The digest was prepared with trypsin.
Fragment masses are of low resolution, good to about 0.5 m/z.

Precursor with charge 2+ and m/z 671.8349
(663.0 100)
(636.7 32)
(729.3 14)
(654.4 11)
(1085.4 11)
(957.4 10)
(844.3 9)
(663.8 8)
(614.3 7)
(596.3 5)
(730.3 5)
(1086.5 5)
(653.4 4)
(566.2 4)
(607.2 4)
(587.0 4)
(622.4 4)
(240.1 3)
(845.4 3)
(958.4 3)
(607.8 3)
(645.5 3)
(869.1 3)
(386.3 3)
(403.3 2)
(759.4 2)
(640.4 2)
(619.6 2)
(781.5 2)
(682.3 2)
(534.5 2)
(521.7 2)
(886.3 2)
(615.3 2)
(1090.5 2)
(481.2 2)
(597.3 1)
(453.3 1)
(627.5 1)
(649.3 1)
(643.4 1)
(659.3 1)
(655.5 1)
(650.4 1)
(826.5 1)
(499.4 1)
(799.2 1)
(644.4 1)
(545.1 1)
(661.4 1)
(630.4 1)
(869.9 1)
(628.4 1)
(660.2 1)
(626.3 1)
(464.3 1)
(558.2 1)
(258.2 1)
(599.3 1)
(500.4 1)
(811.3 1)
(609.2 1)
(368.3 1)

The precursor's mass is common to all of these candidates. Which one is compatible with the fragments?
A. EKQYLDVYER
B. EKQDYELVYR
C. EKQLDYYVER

Pick C, EKQLDYYVER.

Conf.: confident
Labelled peaks: b(2)-H2O = 240.1, y(3) = 403.3, y(4) = 566.2, b(5)-H2O = 596.3, b(5) = 614.3, b(5)+i = 615.3, precursor-H2O^2 = 663.0, y(5) = 729.3, y(5)+i = 730.3, b(6)-H2O = 759.4, y(6) = 844.3, y(6)+i = 845.4, y(7) = 957.4, y(7)+i = 958.4, y(8) = 1085.4, y(8)+i = 1086.5